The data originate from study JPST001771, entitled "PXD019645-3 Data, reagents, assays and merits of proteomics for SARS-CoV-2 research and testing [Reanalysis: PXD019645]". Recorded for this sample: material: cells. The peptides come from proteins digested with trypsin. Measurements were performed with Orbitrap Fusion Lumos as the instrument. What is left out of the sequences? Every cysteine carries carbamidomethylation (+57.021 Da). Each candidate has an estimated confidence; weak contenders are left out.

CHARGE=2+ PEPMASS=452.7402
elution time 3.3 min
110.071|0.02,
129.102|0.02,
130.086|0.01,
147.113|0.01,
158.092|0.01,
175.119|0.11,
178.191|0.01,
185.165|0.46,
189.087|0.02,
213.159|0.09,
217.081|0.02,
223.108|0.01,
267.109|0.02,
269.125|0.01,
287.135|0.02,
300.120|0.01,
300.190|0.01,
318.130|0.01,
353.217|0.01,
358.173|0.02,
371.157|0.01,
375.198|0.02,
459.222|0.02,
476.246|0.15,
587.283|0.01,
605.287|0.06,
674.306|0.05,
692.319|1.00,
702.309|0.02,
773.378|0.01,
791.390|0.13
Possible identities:
- LVSETAER (99%)
PTMs: none; Chemical formula: C37H65N11O15; Calculated mass: 903.4662 Da; Precursor mass error: -0.3 ppm; Share of listed intensity explained: 93%; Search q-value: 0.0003; Precursor neutral mass: 903.466 Da; Residues the ladder does not order: A6-E7
Assigned peaks:
| m/z | ion |
|---|---|
| 158.092 | y1-NH3 |
| 175.119 | y1 |
| 185.165 | a2 |
| 189.087 | int(SE-CO) |
| 213.159 | b2 |
| 217.081 | int(SE) |
| 287.135 | y2-NH3 |
| 300.120 | int(SET-H2O) |
| 300.190 | b3 |
| 318.130 | int(SET) |
| 358.173 | y3-NH3 |
| 375.198 | y3 |
| 459.222 | y4-NH3 |
| 476.246 | y4 |
| 587.283 | y5-H2O |
| 605.287 | y5 |
| 674.306 | y6-H2O |
| 692.319 | y6 |
| 773.378 | y7-H2O |
| 791.390 | y7 |